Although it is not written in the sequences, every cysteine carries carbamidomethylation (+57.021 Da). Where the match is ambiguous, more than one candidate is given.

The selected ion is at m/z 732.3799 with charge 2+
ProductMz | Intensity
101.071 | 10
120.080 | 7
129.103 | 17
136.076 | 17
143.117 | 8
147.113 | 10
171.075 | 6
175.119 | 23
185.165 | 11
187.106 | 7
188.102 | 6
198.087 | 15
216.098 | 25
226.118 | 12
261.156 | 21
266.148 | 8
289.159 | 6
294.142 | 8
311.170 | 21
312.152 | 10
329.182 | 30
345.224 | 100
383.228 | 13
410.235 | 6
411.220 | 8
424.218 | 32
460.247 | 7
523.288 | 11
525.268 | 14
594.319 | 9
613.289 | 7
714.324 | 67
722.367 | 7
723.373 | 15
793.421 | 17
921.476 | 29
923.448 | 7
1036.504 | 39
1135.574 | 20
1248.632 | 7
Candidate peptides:
  QSLVDGAAQAVYNK 99%
Mods: none
Bonds covered: 10 of 13
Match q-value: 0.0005
Specificity: one end was not made by the enzyme
Order not fixed by the main ion series: Q1-S2, G6-A7, A8-Q9
Peak annotations: 101.07 = a1+ | 129.10 = y1-H2O+ | 136.08 = imm Y | 147.11 = y1+ | 188.10 = a2+ | 198.09 = b2-H2O+ | 216.10 = b2+ | 261.16 = y2+ | 311.17 = b3-H2O+ | 312.15 = b3-NH3+ | 329.18 = b3+ | 410.24 = b4-H2O+ | 411.22 = b4-NH3+ | 424.22 = y3+ | 523.29 = y4+ | 525.27 = b5-H2O+ | 594.32 = y5+ | 723.37 = precursor-H2O++ | 793.42 = y7+ | 921.48 = y9+ | 923.45 = b10-H2O+ | 1036.50 = y10+ | 1135.57 = y11+

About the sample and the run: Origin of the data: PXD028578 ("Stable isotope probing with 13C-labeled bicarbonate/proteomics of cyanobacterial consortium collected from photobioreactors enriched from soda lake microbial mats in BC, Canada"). Sampled organism(s): Phormidium sp. OSCR. Conditions of this sample: material: cell pellet; treatment: 13C-bicarbonate (2% 13C); setting: stirred photobioreactor, 16:8 h light:dark. Digestion enzyme: trypsin. Instrument and fragmentation method: Q Exactive, HCD.